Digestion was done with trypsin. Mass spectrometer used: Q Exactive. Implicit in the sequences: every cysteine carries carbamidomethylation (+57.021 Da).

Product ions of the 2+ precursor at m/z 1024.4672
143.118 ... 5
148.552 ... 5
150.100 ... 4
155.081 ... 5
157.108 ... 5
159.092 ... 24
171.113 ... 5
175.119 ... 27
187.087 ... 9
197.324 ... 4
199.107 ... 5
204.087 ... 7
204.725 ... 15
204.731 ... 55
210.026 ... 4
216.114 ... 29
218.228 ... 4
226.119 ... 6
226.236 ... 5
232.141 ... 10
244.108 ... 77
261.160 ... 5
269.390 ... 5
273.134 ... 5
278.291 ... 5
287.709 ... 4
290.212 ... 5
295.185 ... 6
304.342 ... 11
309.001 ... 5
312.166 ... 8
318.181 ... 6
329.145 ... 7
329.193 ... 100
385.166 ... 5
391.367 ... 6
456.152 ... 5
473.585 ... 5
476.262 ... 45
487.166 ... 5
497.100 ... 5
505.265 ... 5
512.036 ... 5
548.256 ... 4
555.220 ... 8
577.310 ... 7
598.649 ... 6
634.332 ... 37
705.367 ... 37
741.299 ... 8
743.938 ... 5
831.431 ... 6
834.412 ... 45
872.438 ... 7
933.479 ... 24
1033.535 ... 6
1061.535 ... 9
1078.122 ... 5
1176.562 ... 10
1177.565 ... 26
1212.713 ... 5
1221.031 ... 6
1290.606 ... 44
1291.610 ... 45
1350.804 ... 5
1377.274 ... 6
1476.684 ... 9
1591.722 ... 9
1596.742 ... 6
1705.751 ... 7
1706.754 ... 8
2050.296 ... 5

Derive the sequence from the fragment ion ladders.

Precursor record: m/z 1024.4672 | charge 2+ | neutral mass 2046.920 Da.

Reading the y ions from the C-terminus, with water plus a proton (19.018) as the start:
y1 175.119: +156.101 = R
y2 232.141: +57.022 = G
y3 329.193: +97.052 = P
y4 476.262: +147.069 = F
y5 577.310: +101.048 = T
y6 634.332: +57.022 = G
y7 705.367: +71.035 = A
y8 834.412: +129.045 = E
y9 933.479: +99.067 = V
y10 1061.535: +128.056 = Q
y11 1176.562: +115.027 = D
y12 1290.606: +114.044 = N
y13 1476.684: +186.078 = W
y15 1705.751: +229.067 = a gap that may be D + N (this step gives no order)
Remainder from the last y ion to MH+: 342.18 = a gap that may be R + W (this step gives no order)

From these steps alone: [342.18 Da][229.067 Da]WNDQVEAGTFPGR.

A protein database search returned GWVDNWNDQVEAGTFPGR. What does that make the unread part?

Gap 342.18 -> GWV (342.169)
Gap 229.067 -> DN (229.070)
Peptide mass: 2046.918 Da (calculated).

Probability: 99%
What each peak is: {"y1+": 175.119, "y2+": 232.141, "y3+": 329.193, "y4+": 476.262, "y5+": 577.310, "y6+": 634.332, "y7+": 705.367, "y8+": 834.412, "y9+": 933.479, "y10+": 1061.535, "y11+": 1176.562, "y12+": 1290.606, "y13+": 1476.684, "y15+": 1705.751, "b2+": 244.108, "y1-H2O+": 157.108, "y3-NH3+": 312.166, "b5-NH3+": 555.220, "b6-NH3+": 741.299, "a2+": 216.114, "internal PG": 155.081, "internal VDN": 329.145, "imm. W": 159.092, "y12+ isotope": 1291.610, "y15+ isotope": 1706.754}